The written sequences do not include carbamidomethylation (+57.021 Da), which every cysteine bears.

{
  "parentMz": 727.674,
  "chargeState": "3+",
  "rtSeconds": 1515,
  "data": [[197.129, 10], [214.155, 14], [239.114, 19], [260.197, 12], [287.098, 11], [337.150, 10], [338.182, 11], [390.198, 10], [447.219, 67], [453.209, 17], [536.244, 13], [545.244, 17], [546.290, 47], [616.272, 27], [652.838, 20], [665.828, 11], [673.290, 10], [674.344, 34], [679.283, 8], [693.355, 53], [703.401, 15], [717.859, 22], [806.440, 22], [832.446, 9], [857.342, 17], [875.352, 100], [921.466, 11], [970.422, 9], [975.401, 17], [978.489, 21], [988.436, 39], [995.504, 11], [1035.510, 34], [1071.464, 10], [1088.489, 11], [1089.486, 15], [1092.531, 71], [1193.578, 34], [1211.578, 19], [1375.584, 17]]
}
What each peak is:
y3 +NEK	390.198
y4 +G	447.219
y5 +V	546.290
y6 +F	693.355
y7 +L	806.440
y8 +D	921.466
y9 +G	978.489
y10 +G	1035.510
y11 +G	1092.531
y12 +T	1193.578
b2 +HT	239.114
b3 +V	338.182
b4 +N[Deamidated]	453.209
b5 +Y	616.272
b6 +G	673.290
b6++	337.150
b8 +SD	875.352
b9 +L	988.436
b10 +T	1089.486
b10++	545.244
b14	1375.584
b8-H2O	857.342
b9-H2O	970.422
b10-H2O	1071.464
b10-H2O++	536.244
b14-H2O++	679.283
internal GGGD	287.098
ID: HTVN[Deamidated]YGSDLTGGGDLFVGNEK (confidence 0.99)
Mods: deamidation on N4
Molecular formula: C94H141N25O35
Monoisotopic mass: 2180.0022 Da
Cleavages seen: 16 of 20
From protein: Keratin, type I cytoskeletal 20 (KRT20, P35900)
Taxon: Homo sapiens

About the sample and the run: Sample species: Homo sapiens. The sample: run type: fraction series; strain: MHCC97H; material: cells; health: hepatocellular carcinoma; method: Q Exactive, data-dependent LC-MS/MS; fraction: fraction 24. Spectra were acquired by HCD fragmentation.